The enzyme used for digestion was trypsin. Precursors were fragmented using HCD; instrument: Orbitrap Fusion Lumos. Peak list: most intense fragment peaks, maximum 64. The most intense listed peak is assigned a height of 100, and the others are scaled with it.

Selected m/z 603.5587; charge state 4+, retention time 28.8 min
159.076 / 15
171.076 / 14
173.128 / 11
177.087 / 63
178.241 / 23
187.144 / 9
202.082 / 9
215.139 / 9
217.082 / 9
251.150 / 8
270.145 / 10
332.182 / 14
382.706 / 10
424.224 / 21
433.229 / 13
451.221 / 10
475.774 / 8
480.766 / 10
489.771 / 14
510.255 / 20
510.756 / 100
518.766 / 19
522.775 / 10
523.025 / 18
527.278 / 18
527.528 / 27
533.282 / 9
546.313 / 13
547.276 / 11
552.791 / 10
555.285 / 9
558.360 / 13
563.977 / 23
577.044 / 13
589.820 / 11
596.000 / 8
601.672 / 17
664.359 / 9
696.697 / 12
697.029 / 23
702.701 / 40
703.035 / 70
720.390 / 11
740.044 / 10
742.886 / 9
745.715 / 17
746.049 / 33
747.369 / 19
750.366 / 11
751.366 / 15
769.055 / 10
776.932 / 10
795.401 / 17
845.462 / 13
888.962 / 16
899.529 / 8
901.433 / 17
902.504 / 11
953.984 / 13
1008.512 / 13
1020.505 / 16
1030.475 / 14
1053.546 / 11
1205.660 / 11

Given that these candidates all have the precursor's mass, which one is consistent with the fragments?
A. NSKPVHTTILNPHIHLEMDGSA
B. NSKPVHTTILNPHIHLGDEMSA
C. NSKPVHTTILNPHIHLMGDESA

C; NSKPVHTTILNPHIHLMGDESA. Matches (b and y ions) = 14 for A, 14 for B and 17 for C.

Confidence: secure, 99%
Annotation:
| m/z | ion |
|---|---|
| 703.035 | b19+++ isotope |
| 177.087 | y2+ |
| 702.701 | b19+++ |
| 746.049 | b20+++ isotope |
| 563.977 | b15+++ |
| 424.224 | b8-H2O++ |
| 601.672 | b16+++ |
| 745.715 | b20+++ |
| 159.076 | y2-H2O+ |
| 332.182 | b6++ |
| 489.771 | b9++ |
| 433.229 | b8++ |
| 845.462 | b15++ |
| 546.313 | b10++ |
| 1205.660 | b11+ |
| 720.390 | b13++ |
| 1053.546 | b19++ |
| 776.932 | b14++ |
| 382.706 | b7++ |
| 480.766 | b9-H2O++ |
| 202.082 | b2+ |
| 664.359 | b18+++ |